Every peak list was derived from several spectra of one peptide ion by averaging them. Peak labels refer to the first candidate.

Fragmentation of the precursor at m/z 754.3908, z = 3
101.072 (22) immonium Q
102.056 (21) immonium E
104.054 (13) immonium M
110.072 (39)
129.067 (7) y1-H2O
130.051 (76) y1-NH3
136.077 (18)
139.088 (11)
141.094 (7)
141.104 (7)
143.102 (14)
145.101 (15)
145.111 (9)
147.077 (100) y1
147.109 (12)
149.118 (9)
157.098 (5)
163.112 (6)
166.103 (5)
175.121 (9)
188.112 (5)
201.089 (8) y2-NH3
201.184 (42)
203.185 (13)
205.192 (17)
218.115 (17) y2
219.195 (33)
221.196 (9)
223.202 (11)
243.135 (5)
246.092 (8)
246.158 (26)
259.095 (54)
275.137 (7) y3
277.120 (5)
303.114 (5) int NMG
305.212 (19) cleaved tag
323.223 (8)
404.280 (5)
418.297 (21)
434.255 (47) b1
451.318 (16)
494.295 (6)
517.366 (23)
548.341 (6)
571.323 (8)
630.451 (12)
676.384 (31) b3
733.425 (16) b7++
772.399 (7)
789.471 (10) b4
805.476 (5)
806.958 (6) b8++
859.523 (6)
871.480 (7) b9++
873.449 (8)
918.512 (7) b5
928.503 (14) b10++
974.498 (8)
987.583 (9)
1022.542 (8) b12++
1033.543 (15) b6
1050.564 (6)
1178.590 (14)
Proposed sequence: (+304.21)-EIELEDK(+304.21)FENMGAQ
Conf.: 99%
Mods: an iTRAQ 8-plex tag on the N-terminus and an iTRAQ 8-plex tag on K7; Formula: C84[13C]14H157N23[15N]2O33S; Calculated mass: 2260.1507 Da; Cleavages seen: 12 of 13; Species: Escherichia coli; Residues whose order the peaks leave open: I2-E3

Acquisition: The sample under study is from Escherichia coli. Dissociation method: HCD.